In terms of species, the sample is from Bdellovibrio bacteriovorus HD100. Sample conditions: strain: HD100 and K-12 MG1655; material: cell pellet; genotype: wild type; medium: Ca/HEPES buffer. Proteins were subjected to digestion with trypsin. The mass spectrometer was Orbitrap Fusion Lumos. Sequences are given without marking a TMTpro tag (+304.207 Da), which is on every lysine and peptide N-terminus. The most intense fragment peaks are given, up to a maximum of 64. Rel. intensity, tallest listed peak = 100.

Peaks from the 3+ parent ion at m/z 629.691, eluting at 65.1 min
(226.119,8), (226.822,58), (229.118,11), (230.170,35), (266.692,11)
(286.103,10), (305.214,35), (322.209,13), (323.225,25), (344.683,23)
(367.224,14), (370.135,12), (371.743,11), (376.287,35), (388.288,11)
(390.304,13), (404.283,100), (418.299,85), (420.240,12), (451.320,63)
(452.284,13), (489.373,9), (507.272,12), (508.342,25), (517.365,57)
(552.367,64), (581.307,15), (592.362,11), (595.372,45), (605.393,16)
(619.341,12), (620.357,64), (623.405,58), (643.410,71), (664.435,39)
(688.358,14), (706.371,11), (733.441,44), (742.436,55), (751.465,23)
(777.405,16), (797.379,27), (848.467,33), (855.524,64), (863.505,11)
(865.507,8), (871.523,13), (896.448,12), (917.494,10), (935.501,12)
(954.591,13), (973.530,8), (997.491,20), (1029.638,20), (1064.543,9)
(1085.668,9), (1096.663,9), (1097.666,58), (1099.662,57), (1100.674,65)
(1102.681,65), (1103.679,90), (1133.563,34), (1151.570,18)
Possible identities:
1. DSLIDSESIATK, probability 99%
Formula: C69[13C]14H141N15[15N]4O29; Calculated mass: 1886.0494 Da; Matched intensity: 26%; Bond coverage: 11 of 11; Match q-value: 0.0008; Observed mass: 1886.051 Da
Peak assignments:
(226.119,8) ?, (226.822,58) ?, (229.118,11) ?, (230.170,35) ?, (266.692,11) ?
(286.103,10) ?, (305.214,35) whole tag, (322.209,13) ?, (323.225,25) ?, (344.683,23) ?
(367.224,14) ?, (370.135,12) ?, (371.743,11) ?, (376.287,35) ?, (388.288,11) ?
(390.304,13) ?, (404.283,100) ?, (418.299,85) ?, (420.240,12) b1, (451.320,63) y1
(452.284,13) ?, (489.373,9) ?, (507.272,12) b2, (508.342,25) ?, (517.365,57) ?
(552.367,64) y2, (581.307,15) ?, (592.362,11) a3, (595.372,45) ?, (605.393,16) y3-18
(619.341,12) ?, (620.357,64) b3, (623.405,58) y3, (643.410,71) ?, (664.435,39) ?
(688.358,14) ?, (706.371,11) ?, (733.441,44) b4, (742.436,55) ?, (751.465,23) ?
(777.405,16) ?, (797.379,27) ?, (848.467,33) b5, (855.524,64) ?, (863.505,11) ?
(865.507,8) ?, (871.523,13) ?, (896.448,12) ?, (917.494,10) b6-18, (935.501,12) b6
(954.591,13) ?, (973.530,8) ?, (997.491,20) ?, (1029.638,20) ?, (1064.543,9) b7
(1085.668,9) ?, (1096.663,9) ?, (1097.666,58) ?, (1099.662,57) ?, (1100.674,65) ?
(1102.681,65) ?, (1103.679,90) ?, (1133.563,34) b8-18, (1151.570,18) b8